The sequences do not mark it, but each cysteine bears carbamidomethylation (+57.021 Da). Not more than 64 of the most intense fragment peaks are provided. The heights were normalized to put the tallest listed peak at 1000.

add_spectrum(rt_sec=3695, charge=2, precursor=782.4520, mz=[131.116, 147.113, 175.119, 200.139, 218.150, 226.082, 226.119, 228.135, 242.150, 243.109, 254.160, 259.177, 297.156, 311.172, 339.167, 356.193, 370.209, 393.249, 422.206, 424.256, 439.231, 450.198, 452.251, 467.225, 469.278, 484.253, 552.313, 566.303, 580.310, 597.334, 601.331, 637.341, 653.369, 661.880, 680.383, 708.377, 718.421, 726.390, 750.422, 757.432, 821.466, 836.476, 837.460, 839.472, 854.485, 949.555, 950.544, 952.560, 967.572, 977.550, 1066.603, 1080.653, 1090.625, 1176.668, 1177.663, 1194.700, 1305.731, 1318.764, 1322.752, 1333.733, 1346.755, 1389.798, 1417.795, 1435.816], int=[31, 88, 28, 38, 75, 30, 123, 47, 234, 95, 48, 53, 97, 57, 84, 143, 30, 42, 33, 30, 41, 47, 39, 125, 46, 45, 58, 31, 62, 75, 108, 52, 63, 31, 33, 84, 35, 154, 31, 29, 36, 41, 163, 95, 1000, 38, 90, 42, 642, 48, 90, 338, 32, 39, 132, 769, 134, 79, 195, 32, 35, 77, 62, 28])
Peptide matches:
1. GALQNIIPRPTNAAK (prob. 0.99)
Monoisotopic mass: 1562.8893 Da
Matched intensity: 77%
Cleavages seen: 10 of 14
Matched peaks: 147.113: y1, 200.139: y2-H2O, 218.150: y2, 228.135: NI internal, 242.150: b3, 243.109: QN internal, 254.160: PR internal, 356.193: LQN internal, 370.209: b4, 467.225: b5-NH3, 469.278: LQNI internal, 484.253: b5, 566.303: PRPTN internal, 580.310: b6-NH3, 597.334: b6, 601.331: y6, 637.341: PRPTNA internal, 653.369: y12-NH3++, 661.880: y12++, 718.421: y13++, 757.432: y7, 836.476: y8-H2O, 837.460: y8-NH3, 854.485: y8, 949.555: y9-H2O, 950.544: y9-NH3, 967.572: y9, 1080.653: y10, 1177.663: y11-NH3, 1194.700: y11, 1305.731: y12-NH3, 1318.764: a13, 1322.752: y12, 1346.755: b13, 1389.798: a14, 1417.795: b14

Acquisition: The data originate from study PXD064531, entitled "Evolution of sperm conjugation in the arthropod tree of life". Sample conditions: organism: Cuerna striata; material: spermatostyles (pooled from several males); extract: SDS-PAGE gel slice, in-gel tryptic digest; fraction: gel slice 3. Digest: trypsin. Acquisition instrument: Orbitrap Fusion Lumos.